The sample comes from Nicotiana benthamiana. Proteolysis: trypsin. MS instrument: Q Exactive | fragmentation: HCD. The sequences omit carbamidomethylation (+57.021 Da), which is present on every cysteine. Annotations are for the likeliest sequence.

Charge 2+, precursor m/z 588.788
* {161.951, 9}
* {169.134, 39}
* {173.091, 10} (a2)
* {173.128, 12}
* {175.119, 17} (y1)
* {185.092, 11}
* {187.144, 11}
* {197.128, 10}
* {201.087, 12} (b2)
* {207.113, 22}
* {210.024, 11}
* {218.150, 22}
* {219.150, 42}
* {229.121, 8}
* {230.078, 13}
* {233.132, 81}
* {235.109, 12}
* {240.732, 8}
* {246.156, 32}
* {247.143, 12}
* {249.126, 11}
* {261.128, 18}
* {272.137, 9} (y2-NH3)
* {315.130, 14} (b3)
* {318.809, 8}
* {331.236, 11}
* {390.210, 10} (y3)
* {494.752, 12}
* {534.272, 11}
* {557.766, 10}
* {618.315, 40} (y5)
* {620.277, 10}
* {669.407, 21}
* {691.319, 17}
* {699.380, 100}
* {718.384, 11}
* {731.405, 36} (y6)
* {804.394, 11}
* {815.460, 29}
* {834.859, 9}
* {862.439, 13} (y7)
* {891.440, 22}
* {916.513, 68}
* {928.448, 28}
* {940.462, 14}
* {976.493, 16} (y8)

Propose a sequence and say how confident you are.
AENMLLDTNR, 0.99

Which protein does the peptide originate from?
non-specific serine/threonine protein kinase (LOC104247973, A0A1U7YH29, Nicotiana sylvestris), residues 249 to 258; number of other genes with the same peptide: 2.

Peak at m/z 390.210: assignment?
The peak at m/z 390.210 is assigned to y3, which represents the last 3 residues (TNR), charge 1+.

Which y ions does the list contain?
y1, y3, y5, y6, y7 and y8.

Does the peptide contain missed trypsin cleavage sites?
No missed cleavages.